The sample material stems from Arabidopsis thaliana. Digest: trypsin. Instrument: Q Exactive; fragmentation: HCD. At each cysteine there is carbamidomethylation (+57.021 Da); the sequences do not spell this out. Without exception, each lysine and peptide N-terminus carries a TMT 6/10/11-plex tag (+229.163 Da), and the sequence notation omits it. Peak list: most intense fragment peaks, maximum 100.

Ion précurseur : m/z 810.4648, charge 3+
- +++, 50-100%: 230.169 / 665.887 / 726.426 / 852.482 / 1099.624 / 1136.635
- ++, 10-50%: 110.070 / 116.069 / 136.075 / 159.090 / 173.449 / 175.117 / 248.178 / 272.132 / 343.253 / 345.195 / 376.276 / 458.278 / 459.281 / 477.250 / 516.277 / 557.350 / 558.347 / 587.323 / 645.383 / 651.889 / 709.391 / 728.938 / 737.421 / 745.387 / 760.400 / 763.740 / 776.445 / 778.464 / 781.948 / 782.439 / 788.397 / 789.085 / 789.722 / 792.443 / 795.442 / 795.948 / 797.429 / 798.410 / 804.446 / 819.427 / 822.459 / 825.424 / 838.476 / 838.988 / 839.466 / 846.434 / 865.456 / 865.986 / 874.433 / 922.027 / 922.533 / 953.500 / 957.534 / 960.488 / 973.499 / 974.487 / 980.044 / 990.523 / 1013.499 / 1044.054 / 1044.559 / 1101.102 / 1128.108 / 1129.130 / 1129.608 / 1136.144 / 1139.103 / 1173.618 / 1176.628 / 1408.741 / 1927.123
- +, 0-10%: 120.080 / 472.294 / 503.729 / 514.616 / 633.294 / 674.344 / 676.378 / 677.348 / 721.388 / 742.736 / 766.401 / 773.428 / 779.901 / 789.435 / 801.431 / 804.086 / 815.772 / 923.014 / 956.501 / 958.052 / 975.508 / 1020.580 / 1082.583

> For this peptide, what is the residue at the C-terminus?
It is arginine (R).

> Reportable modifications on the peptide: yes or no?
No modification to report.

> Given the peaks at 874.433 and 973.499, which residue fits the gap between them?
The residue matching the gap of 99.066 is valine (V), residue mass 99.068.

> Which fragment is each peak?
136.075 immonium Y | 175.117 y1 | 230.169 intact tag | 272.132 y2-NH3 | 343.253 b1 | 472.294 b2 | 516.277 y4 | 587.323 b3 | 665.887 b8^2 | 674.344 b4 | 709.391 y6-NH3 | 726.426 y6 | 728.938 y10^2 | 745.387 b5 | 778.464 y11^2 | 795.948 b10^2 | 804.446 precursor-H2O^3 | 846.434 a6 | 852.482 b11^2 | 874.433 b6 | 922.027 y14^2 | 922.533 y14^2 M+1 | 957.534 b13^2 | 973.499 b7 | 1044.054 y16^2 | 1044.559 y16^2 M+1 | 1082.583 y9-NH3 | 1099.624 y9

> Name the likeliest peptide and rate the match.
- LEDSAEVKPYIPLLNNR [99%]

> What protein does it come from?
Tripeptidyl-peptidase 2 (TPP2, F4JVN6), residues 951 to 967; the same sequence is also encoded elsewhere (other genes: 3).

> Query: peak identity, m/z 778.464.
The signal at m/z 778.464 corresponds to y11^2, namely the last 11 residues (VKPYIPLLNNR), charge 2+.

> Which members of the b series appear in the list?
b1, b2, b3, b4, b5, b6, b7, b8, b10, b11 and b13.